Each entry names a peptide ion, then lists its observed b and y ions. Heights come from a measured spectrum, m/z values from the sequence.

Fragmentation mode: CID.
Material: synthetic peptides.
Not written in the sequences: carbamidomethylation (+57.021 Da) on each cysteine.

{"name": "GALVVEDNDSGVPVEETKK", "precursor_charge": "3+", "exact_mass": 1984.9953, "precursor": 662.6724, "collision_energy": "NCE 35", "masses": [242.150, 253.153, 275.208, 317.674, 341.218, 367.208, 376.255, 415.735, 440.287, 465.269, 493.779, 505.298, 537.295, 569.329, 634.341, 651.830, 684.356, 709.344, 733.409, 773.865, 798.399, 823.399, 830.462, 872.934, 913.426, 929.476, 929.530, 986.552, 1000.458, 1057.480, 1073.584, 1156.548, 1188.611, 1302.654, 1352.669, 1711.802], "heights": [11.2, 0.1, 0.1, 0.1, 16.4, 0.4, 0.6, 8.0, 8.8, 0.3, 0.9, 1.1, 2.1, 4.8, 1.3, 4.9, 1.9, 16.0, 0.2, 61.3, 0.3, 100.0, 3.6, 56.6, 0.4, 7.6, 7.6, 0.1, 0.4, 0.4, 0.8, 2.7, 0.1, 0.4, 0.1, 0.1], "ann": ["b(3)", "y(4)(2+)", "y(2)", "y(5)(2+)", "b(4)", "y(6)(2+)", "y(3)", "y(7)(2+)", "b(5)", "y(8)(2+)", "y(9)(2+)", "y(4)", "y(10)(2+)", "b(6)", "y(5)", "y(12)(2+)", "b(7)", "y(13)(2+)", "y(6)", "y(14)(2+)", "b(8)", "y(15)(2+)", "y(7)", "y(16)(2+)", "b(9)", "y(17)(2+)", "y(8)", "y(9)", "b(10)", "b(11)", "y(10)", "b(12)", "y(11)", "y(12)", "b(14)", "b(17)"]}

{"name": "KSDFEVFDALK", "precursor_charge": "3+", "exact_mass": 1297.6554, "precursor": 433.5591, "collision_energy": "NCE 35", "masses": [147.113, 166.084, 166.121, 216.134, 223.634, 239.618, 260.197, 297.168, 304.140, 331.161, 331.234, 346.703, 353.674, 411.224, 427.208, 446.261, 478.230, 484.722, 484.758, 520.240, 542.271, 576.782, 585.787, 593.329, 607.272, 692.398, 706.341, 821.440, 853.409, 968.436, 968.509, 1039.473], "heights": [3.1, 0.8, 0.8, 1.0, 0.4, 0.6, 1.9, 32.3, 21.2, 10.2, 10.2, 48.9, 48.7, 4.6, 3.4, 23.5, 23.9, 6.9, 6.9, 5.7, 1.1, 7.6, 1.2, 100.0, 79.8, 34.4, 25.8, 0.6, 0.6, 0.2, 0.2, 0.8], "ann": ["y(1)", "b(3)(2+)", "y(3)(2+)", "b(2)", "y(4)(2+)", "b(4)(2+)", "y(2)", "y(5)(2+)", "b(5)(2+)", "b(3)", "y(3)", "y(6)(2+)", "b(6)(2+)", "y(7)(2+)", "b(7)(2+)", "y(4)", "b(4)", "b(8)(2+)", "y(8)(2+)", "b(9)(2+)", "y(9)(2+)", "b(10)(2+)", "y(10)(2+)", "y(5)", "b(5)", "y(6)", "b(6)", "y(7)", "b(7)", "b(8)", "y(8)", "b(9)"]}

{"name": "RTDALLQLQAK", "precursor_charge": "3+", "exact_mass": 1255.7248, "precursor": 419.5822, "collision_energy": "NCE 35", "masses": [147.113, 187.095, 218.150, 222.614, 230.150, 258.156, 279.156, 294.179, 335.698, 346.208, 350.721, 373.183, 399.727, 407.263, 444.220, 456.269, 459.293, 520.298, 555.817, 557.304, 587.351, 670.388, 700.435, 798.447, 813.519, 911.531], "heights": [1.9, 0.1, 6.3, 0.4, 2.3, 0.2, 12.2, 19.2, 100.0, 16.2, 47.5, 0.7, 35.0, 3.5, 41.3, 23.4, 44.4, 13.3, 22.2, 94.4, 86.1, 13.2, 17.7, 5.5, 0.1, 0.2], "ann": ["y(1)", "b(3)(2+)", "y(2)", "b(4)(2+)", "y(4)(2+)", "b(2)", "b(5)(2+)", "y(5)(2+)", "b(6)(2+)", "y(3)", "y(6)(2+)", "b(3)", "b(7)(2+)", "y(7)(2+)", "b(4)", "b(8)(2+)", "y(4)", "b(9)(2+)", "b(10)(2+)", "b(5)", "y(5)", "b(6)", "y(6)", "b(7)", "y(7)", "b(8)"]}

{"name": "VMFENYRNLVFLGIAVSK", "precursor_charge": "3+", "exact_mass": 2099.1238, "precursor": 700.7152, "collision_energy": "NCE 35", "masses": [231.116, 234.145, 259.171, 333.213, 344.224, 378.185, 404.250, 467.292, 507.227, 517.334, 527.742, 574.356, 584.284, 621.270, 633.819, 658.906, 687.440, 707.353, 740.438, 763.895, 784.333, 792.406, 797.459, 834.508, 848.948, 861.981, 884.466, 933.577, 934.000, 935.515, 940.435, 977.516, 1001.035, 1046.661, 1054.477, 1160.704, 1167.562, 1266.630, 1316.805, 1413.698, 1526.782, 1767.925], "heights": [3.4, 3.2, 2.4, 13.8, 15.5, 4.3, 8.4, 6.5, 6.1, 16.8, 12.4, 75.6, 69.5, 20.7, 70.8, 30.1, 53.4, 21.8, 17.8, 89.1, 15.0, 28.2, 16.9, 100.0, 30.8, 17.4, 53.7, 36.9, 36.9, 98.4, 16.1, 17.1, 16.2, 3.8, 4.9, 1.3, 8.2, 6.2, 0.6, 1.5, 0.4, 0.3], "ann": ["b(2)", "y(2)", "y(5)(2+)", "y(3)", "y(7)(2+)", "b(3)", "y(4)", "y(9)(2+)", "b(4)", "y(5)", "b(8)(2+)", "y(6)", "b(9)(2+)", "b(5)", "b(10)(2+)", "y(12)(2+)", "y(7)", "b(11)(2+)", "y(13)(2+)", "b(12)(2+)", "b(6)", "b(13)(2+)", "y(14)(2+)", "y(8)", "b(14)(2+)", "y(15)(2+)", "b(15)(2+)", "y(9)", "b(16)(2+)", "y(16)(2+)", "b(7)", "b(17)(2+)", "y(17)(2+)", "y(10)", "b(8)", "y(11)", "b(9)", "b(10)", "y(12)", "b(11)", "b(12)", "b(15)"]}

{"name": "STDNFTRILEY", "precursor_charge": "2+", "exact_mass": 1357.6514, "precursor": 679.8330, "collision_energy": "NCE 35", "masses": [304.114, 311.124, 347.200, 411.691, 418.157, 424.208, 468.233, 471.258, 524.775, 528.280, 537.292, 565.225, 585.793, 589.296, 636.317, 666.273, 693.393, 794.441, 822.374, 935.458, 941.509, 1048.542, 1055.552, 1170.579, 1177.585], "heights": [0.7, 10.3, 0.1, 0.5, 1.0, 5.3, 3.9, 0.1, 14.7, 0.3, 7.6, 4.5, 1.1, 100.0, 0.5, 1.5, 5.6, 9.5, 14.5, 21.9, 2.2, 59.0, 1.6, 2.5, 15.3], "ann": ["b(3)", "y(2)", "y(5)(2+)", "b(7)(2+)", "b(4)", "y(3)", "b(8)(2+)", "y(7)(2+)", "b(9)(2+)", "y(8)(2+)", "y(4)", "b(5)", "y(9)(2+)", "b(10)(2+)", "y(10)(2+)", "b(6)", "y(5)", "y(6)", "b(7)", "b(8)", "y(7)", "b(9)", "y(8)", "y(9)", "b(10)"]}

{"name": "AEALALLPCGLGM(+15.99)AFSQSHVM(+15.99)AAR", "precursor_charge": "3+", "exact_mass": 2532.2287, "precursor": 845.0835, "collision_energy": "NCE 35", "masses": [246.156, 272.124, 385.208, 394.198, 456.245, 458.227, 464.229, 563.297, 569.329, 575.277, 682.413, 684.313, 700.356, 712.824, 769.366, 787.388, 797.877, 877.892, 915.447, 926.419, 939.497, 982.961, 985.977, 996.518, 1002.479, 1035.511, 1039.503, 1075.021, 1109.602, 1131.563, 1149.547, 1166.624, 1167.082, 1180.066, 1220.584, 1231.603, 1313.659, 1384.696, 1424.641, 1531.765], "heights": [0.1, 1.1, 1.2, 0.1, 2.1, 0.1, 0.1, 0.3, 9.7, 0.4, 17.2, 0.9, 0.7, 1.9, 1.5, 1.1, 0.9, 0.7, 0.3, 100.0, 0.4, 25.6, 0.8, 0.5, 0.1, 0.4, 17.7, 13.3, 0.9, 2.0, 0.1, 0.8, 0.8, 0.3, 0.1, 0.1, 0.1, 0.2, 0.1, 0.1], "ann": ["y(2)", "b(3)", "b(4)", "y(7)(2+)", "b(5)", "y(8)(2+)", "y(4)", "y(5)", "b(6)", "y(10)(2+)", "b(7)", "y(12)(2+)", "y(6)", "y(13)(2+)", "y(14)(2+)", "y(7)", "y(15)(2+)", "y(16)(2+)", "y(8)", "y(17)(2+)", "b(9)", "y(18)(2+)", "b(19)(2+)", "b(10)", "y(9)", "b(20)(2+)", "y(19)(2+)", "y(20)(2+)", "b(11)", "y(21)(2+)", "y(10)", "b(12)", "y(22)(2+)", "b(23)(2+)", "y(11)", "y(23)(2+)", "b(13)", "b(14)", "y(13)", "b(15)"]}

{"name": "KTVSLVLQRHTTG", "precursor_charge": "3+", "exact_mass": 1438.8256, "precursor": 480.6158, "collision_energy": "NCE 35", "masses": [165.113, 177.087, 208.100, 230.150, 265.171, 278.135, 286.151, 314.705, 329.218, 350.180, 371.247, 406.722, 415.194, 416.250, 435.276, 456.257, 512.799, 513.327, 529.334, 556.315, 571.295, 581.856, 605.849, 628.403, 632.380, 656.373, 699.353, 741.487, 812.437, 869.545, 911.506, 1024.590, 1025.647, 1111.622], "heights": [0.1, 2.2, 0.1, 2.9, 0.1, 1.8, 0.4, 0.3, 0.4, 1.7, 0.8, 8.1, 1.8, 9.4, 2.5, 17.3, 1.8, 2.2, 2.8, 8.6, 4.7, 8.2, 30.4, 5.1, 7.8, 100.0, 5.8, 1.0, 5.0, 0.1, 0.7, 0.1, 0.2, 0.4], "ann": ["b(3)(2+)", "y(2)", "y(4)(2+)", "b(2)", "b(5)(2+)", "y(3)", "y(5)(2+)", "b(6)(2+)", "b(3)", "y(6)(2+)", "b(7)(2+)", "y(7)(2+)", "y(4)", "b(4)", "b(8)(2+)", "y(8)(2+)", "y(9)(2+)", "b(9)(2+)", "b(5)", "y(10)(2+)", "y(5)", "b(10)(2+)", "y(11)(2+)", "b(6)", "b(11)(2+)", "y(12)(2+)", "y(6)", "b(7)", "y(7)", "b(8)", "y(8)", "y(9)", "b(9)", "y(10)"]}